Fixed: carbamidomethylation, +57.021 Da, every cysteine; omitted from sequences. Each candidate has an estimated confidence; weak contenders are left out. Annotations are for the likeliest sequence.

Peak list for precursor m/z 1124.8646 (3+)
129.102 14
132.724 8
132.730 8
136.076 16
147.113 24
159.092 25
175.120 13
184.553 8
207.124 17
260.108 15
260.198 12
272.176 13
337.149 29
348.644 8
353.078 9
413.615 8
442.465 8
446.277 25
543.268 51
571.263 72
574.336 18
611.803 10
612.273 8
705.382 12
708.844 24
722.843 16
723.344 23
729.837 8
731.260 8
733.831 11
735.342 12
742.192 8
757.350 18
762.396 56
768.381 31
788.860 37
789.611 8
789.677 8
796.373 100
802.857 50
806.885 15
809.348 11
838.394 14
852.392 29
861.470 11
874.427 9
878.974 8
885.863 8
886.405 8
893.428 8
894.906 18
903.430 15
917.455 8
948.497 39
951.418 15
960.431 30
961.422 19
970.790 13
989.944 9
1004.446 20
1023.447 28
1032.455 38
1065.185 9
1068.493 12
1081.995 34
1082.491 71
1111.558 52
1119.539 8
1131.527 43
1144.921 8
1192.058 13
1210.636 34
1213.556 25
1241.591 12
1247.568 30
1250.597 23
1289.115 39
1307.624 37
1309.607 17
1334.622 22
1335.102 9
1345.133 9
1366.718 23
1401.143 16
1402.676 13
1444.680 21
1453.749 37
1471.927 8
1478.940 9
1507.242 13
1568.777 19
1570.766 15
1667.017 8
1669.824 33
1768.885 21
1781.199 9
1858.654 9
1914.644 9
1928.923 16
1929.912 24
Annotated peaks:
y1 +K: 147.113
y2 +L: 260.198
y3 +W: 446.277
y4 +Q: 574.336
y5 +M: 705.382
y6 +G: 762.396
y7 +V: 861.470
y8 +S: 948.497
y9 +Y: 1111.558
y10 +V: 1210.636
y12 +GV: 1366.718
y13 +S: 1453.749
y14 +D: 1568.777
y15 +T: 1669.824
y16 +V: 1768.885
y17 +C: 1928.923
y21++: 1192.058
y23++ +PP: 1289.115
b3 +(-17.03)-QPQ: 337.149
b5 +PH: 571.263
b7 +PQ: 796.373
b8 +P: 893.428
b11 +PPY: 1250.597
b12 +G: 1307.624
b13 +H: 1444.680
b13++: 722.843
b14++ +C: 802.857
b15++ +V: 852.392
b17++ +TD: 960.431
b19++ +SG: 1032.455
b20++ +V: 1081.995
b21++ +V: 1131.527
b25++: 1334.622
y1-H2O: 129.102
b17-H2O++: 951.418
b19-H2O++: 1023.447
b23-H2O++: 1247.568
a5: 543.268
a7: 768.381
internal CV: 260.108
Y immonium: 136.076
W immonium: 159.092
b13++ M+1: 723.344
b20++ M+1: 1082.491
y17 M+1: 1929.912
Interpretation: (-17.03)-QPQPHPQPPPYGHCVTDSGVVYSVGMQWLK
Estimated confidence: 0.99
Elemental formula: C153H222N40O43S2
Source protein: Fibronectin (FN1, P02751)
Location: 295-324
Species: Homo sapiens
Residues whose order the peaks leave open: Q1-Q3, P4-H5, P6-Q7, P10-Y11

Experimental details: Species sampled: Homo sapiens. Experimental condition: clinical group: histologically normal; time: fetal; material: gut; extract: basic reversed-phase peptide fractionation; method: basic reversed-phase fractionation, LTQ Orbitrap Elite; fraction: 01. The technique used to fragment the peptides was HCD.